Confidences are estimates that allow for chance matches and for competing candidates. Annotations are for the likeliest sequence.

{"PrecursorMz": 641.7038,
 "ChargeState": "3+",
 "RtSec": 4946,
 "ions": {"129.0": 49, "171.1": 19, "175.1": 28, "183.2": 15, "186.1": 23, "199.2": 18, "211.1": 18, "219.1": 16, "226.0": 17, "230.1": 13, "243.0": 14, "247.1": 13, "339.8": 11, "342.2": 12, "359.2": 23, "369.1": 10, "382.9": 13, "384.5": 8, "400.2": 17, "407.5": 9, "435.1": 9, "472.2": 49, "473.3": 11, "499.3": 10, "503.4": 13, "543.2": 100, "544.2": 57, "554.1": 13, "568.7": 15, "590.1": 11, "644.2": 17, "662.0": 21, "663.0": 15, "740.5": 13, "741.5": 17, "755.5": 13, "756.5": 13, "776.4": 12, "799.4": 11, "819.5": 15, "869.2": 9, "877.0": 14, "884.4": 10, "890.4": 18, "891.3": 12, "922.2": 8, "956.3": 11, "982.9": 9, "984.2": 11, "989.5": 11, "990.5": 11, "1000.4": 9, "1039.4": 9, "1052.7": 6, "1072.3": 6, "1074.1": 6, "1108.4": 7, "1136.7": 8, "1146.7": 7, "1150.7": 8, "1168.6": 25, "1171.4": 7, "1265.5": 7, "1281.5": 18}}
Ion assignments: 175.1 is y1; 359.2 is y3; 472.2 is y4; 543.2 is y5; 755.5 is y7; 884.4 is y8; 186.1 is b2; 1039.4 is b10; 1168.6 is b11; 1281.5 is b12; 342.2 is y3-NH3; 819.5 is b8-H2O; 473.3 is y4 isotope
Putative peptide: GKLPIVNDSDELVAIIAR (prob. 0.99)
Mods: none; Molecular formula: C85H147N23O27; Theoretical neutral mass: 1922.0837 Da; Precursor error: +3.1 ppm; Explained intensity: 33%; Bonds covered: 8 of 17; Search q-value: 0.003; Observed mass: 1922.090 Da

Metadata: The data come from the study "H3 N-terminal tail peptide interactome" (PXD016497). Sample: Xenopus laevis. Sample details: material: egg extract; extract: biotinylated H3.3 N-terminal tail peptide pull-down, streptavidin beads. Protein cleavage by trypsin. Fragmentation by HCD; spectra measured on Orbitrap Fusion. The fragment scans are low resolution (about ±0.5 m/z).